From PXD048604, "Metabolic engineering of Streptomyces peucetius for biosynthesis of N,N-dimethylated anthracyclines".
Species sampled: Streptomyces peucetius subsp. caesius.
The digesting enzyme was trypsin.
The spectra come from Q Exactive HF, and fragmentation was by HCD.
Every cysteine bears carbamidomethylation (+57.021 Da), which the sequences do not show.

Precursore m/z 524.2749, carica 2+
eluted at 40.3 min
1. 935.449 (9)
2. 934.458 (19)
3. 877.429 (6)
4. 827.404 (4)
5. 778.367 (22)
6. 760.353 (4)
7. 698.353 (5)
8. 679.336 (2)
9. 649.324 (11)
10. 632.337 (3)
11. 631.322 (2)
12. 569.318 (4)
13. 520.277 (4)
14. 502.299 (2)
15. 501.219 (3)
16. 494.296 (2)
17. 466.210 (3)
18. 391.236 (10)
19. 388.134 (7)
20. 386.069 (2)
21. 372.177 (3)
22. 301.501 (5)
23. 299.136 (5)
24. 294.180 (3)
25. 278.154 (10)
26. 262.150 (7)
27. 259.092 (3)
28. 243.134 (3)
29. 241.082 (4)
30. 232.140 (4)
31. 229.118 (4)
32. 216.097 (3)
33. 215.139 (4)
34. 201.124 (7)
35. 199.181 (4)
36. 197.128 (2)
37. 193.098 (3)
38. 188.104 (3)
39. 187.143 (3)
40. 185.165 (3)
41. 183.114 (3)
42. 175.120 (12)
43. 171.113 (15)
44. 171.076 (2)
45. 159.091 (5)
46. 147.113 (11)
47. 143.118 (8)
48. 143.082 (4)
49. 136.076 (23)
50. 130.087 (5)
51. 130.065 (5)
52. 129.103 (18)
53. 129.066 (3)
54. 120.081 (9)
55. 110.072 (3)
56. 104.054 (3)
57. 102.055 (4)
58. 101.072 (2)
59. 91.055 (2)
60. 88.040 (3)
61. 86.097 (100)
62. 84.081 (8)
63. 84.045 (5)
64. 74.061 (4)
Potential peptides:
- LGVEEELMK - very strong
Mods: none | Molecular formula: C45H78N10O16S | Calculated mass: 1046.5318 Da | Precursor mass error: +3.3 ppm | Organism: Streptomyces peucetius | Order taken from the database: none
Fragment annotation: Imm-E-H2O (84.05), Imm-K-NH3 (84.08), Imm-L/I (86.10), Imm-E (102.06), Imm-M (104.05), y1-H2O (129.10), y1-NH3 (130.09), a2 (143.12), y1 (147.11), b2 (171.11), int VE-CO (201.12), int EL-CO (215.14), int VE (229.12), int EE-H2O (241.08), int EL (243.13), int EE (259.09), y2 (278.15), int EEL (372.18), int EEE (388.13), y3 (391.24), int EEEL (501.22), y4 (520.28), y5 (649.32), y6-H2O (760.35), y6 (778.37), y7 (877.43), y8 (934.46)